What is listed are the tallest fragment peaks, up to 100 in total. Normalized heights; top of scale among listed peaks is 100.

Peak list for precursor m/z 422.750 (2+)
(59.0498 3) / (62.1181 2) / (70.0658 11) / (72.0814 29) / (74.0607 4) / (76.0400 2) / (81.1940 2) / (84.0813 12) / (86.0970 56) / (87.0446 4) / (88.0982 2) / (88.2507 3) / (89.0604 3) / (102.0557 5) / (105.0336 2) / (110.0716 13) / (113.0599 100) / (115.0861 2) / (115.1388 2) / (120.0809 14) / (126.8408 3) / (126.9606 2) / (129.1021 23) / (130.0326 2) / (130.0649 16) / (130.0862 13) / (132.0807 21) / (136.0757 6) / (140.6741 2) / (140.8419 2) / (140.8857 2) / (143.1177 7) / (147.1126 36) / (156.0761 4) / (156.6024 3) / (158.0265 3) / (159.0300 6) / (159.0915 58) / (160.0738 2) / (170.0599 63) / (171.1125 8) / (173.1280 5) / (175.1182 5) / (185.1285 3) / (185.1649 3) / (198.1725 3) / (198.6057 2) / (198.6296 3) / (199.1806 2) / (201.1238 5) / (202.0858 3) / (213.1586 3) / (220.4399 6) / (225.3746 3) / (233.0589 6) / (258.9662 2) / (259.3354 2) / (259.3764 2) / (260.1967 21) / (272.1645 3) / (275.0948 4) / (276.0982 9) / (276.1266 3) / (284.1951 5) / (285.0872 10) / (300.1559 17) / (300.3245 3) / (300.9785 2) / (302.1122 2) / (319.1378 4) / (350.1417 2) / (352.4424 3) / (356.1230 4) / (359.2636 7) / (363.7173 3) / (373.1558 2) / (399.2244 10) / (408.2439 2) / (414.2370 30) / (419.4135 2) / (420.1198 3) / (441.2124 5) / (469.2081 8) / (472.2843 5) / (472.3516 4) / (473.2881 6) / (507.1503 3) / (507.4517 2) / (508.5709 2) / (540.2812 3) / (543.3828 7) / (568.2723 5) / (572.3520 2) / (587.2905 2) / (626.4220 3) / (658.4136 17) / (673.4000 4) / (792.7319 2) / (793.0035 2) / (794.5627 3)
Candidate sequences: {"WDALVIK": "99%"}
Backbone bonds with an ion: 6 of 6 | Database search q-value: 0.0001 | From protein: StAR-related lipid transfer protein 7, mitochondrial (STARD7, Q9NQZ5) | Residues: 192-198 | Residues whose order the peaks leave open: none
Ions assigned:
ion	m/z
imm(W)	159.0915
imm(L/I)	86.0970
y1	147.1126
parent-NH3++	414.2370
imm(V)	72.0814
y1-H2O	129.1021
y2	260.1967
y6	658.4136
internal DAL	300.1559
y1-NH3	130.0862
imm(K-NH3)	84.0813
internal DALV	399.2244
y3	359.2636
y5	543.3828
internal ALV	284.1951
y4	472.3516
b2	302.1122
b3	373.1558

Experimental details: The biological source of the sample is Homo sapiens. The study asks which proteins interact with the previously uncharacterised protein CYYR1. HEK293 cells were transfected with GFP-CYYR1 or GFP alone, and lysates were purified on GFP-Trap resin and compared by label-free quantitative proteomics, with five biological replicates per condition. The sample: strain: HEK293; material: cell lysate; extract: GFP-Trap affinity pull-down. Protein cleavage by trypsin. Acquired on Q Exactive HF-X with HCD.